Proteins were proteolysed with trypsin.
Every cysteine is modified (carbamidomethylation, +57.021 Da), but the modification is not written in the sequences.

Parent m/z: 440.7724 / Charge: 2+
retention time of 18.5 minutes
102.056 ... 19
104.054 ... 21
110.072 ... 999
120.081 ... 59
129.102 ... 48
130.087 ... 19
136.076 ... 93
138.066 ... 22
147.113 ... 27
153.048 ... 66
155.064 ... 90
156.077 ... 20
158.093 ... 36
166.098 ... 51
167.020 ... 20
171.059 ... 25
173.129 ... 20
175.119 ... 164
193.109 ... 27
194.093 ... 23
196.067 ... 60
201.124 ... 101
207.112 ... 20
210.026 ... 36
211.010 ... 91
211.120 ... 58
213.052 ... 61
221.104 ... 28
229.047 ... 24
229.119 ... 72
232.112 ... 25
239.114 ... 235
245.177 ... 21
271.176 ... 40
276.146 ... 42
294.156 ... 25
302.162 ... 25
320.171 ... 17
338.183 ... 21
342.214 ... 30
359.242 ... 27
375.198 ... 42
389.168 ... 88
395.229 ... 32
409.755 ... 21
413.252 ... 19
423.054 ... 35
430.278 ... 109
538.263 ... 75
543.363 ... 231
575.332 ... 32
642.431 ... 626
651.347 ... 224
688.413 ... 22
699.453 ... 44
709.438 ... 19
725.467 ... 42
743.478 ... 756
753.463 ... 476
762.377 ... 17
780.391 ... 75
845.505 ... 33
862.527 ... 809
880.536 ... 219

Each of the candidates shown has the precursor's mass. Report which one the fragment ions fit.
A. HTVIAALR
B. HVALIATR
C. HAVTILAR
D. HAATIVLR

A: HTVIAALR. Counting the matched b and y ions gives 8 for A, 2 for B, 3 for C and 2 for D.

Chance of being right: 0.99
Peak annotations: 110.07: immonium H | 743.48: y7 | 642.43: y6 | 239.11: b2 | 543.36: y5 | 880.54: precursor | 175.12: y1 | 430.28: y4 | 201.12: int TV | 211.12: a2 | 725.47: y7-H2O | 271.18: y2-NH3 | 158.09: y1-NH3 | 575.33: b6-H2O | 342.21: y3-NH3 | 221.10: b2-H2O | 359.24: y3 | 688.41: b7-H2O | 338.18: b3 | 173.13: int TV-CO | 413.25: y4-NH3 | 320.17: b3-H2O